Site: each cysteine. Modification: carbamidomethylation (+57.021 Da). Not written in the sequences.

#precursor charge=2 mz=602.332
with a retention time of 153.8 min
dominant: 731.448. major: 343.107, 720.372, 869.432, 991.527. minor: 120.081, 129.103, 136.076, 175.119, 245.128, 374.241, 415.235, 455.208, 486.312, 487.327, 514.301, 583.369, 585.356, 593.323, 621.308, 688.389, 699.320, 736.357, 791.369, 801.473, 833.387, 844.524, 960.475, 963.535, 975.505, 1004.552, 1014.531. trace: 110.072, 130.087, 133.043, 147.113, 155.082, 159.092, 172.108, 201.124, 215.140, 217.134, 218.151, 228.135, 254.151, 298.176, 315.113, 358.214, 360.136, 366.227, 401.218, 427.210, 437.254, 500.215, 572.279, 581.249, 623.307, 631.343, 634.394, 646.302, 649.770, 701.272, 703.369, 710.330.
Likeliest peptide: QACLPFLGVAK
Certainty: confident
PTMs: only the fixed ones; Chemical formula: C55H90N14O14S; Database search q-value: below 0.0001; Neutral mass: 1202.649 Da; Order taken from the database: Q1-A2, G8-V9
Peak assignments:
- y1, 147.11
- y2, 218.15
- y4, 374.24
- y5, 487.33
- y6, 634.39
- y7, 731.45
- y7²⁺, 366.23
- y8, 844.52
- y9, 1004.55
- b3, 360.14
- y1-H2O, 129.10
- y1-NH3, 130.09
- y2-NH3, 201.12
- b3-NH3, 343.11
- b4-H2O, 455.21
- b8-H2O, 869.43
- a2, 172.11
- precursor-H2O²⁺, 593.32
- int PF-CO, 217.13
- int GVA, 228.14
- int PF, 245.13
- int LPF, 358.21
- int PFLG, 415.24
- int PFLGV, 514.30
- imm. F, 120.08
- imm. C(cam), 133.04

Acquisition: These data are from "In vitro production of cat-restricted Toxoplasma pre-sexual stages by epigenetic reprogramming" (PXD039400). Species in the dataset: Homo sapiens and Toxoplasma gondii RH. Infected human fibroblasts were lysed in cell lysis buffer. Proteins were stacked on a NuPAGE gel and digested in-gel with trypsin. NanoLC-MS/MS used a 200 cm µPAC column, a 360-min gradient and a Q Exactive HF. The sample: strain: RH AP2XII-1 mAID / AP2XI-2 mAID; material: infected human foreskin fibroblast cells; genotype: AP2XII-1 and AP2XI-2 conditional double knockdown (auxin-inducible degron); treatment: indole-3-acetic acid (AP2 depletion); time: 48 h; medium: DMEM with 10% fetal bovine serum. The digesting enzyme was trypsin. MS instrument: Q Exactive HF.